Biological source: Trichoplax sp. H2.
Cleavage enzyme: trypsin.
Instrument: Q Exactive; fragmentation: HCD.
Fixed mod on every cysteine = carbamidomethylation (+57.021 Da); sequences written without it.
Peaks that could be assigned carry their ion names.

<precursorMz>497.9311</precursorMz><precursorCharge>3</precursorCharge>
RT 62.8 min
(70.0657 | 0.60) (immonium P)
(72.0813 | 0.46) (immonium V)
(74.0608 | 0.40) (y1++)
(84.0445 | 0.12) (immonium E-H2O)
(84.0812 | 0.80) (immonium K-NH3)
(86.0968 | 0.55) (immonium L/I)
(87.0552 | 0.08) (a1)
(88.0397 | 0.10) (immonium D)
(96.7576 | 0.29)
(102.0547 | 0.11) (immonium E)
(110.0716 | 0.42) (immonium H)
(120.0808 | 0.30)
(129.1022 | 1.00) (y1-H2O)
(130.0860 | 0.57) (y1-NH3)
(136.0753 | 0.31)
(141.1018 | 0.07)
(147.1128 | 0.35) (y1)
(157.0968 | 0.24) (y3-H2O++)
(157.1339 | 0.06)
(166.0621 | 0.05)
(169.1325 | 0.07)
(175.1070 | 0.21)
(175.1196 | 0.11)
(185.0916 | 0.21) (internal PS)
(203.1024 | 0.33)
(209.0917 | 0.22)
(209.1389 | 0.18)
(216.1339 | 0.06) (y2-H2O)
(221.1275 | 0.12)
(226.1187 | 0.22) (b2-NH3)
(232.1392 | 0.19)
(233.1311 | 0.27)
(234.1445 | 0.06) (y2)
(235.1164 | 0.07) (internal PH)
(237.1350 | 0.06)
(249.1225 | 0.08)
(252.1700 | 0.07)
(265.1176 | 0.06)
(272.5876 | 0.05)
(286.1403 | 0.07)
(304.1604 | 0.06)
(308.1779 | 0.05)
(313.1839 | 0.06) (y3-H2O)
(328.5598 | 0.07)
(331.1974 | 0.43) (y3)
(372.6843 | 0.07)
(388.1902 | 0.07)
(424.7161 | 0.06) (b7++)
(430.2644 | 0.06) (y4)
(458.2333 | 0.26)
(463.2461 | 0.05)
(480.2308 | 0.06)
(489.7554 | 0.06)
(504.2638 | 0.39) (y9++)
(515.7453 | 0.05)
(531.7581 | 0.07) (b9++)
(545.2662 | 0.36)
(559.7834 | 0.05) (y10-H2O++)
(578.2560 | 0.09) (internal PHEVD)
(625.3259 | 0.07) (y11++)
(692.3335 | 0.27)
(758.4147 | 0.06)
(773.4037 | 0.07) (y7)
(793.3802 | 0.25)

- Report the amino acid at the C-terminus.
  Lysine, symbol K.

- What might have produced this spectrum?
  - NKLEPHEVDVPSK	high
Likely co-fragmented peptide: TTTFSPEGR, charge 2, m/z 498.24; its peaks: y1 175.1196, b2 203.1024, y2 232.1392, y4 458.2333, y5 545.2662, y6 692.3335, y7 793.3802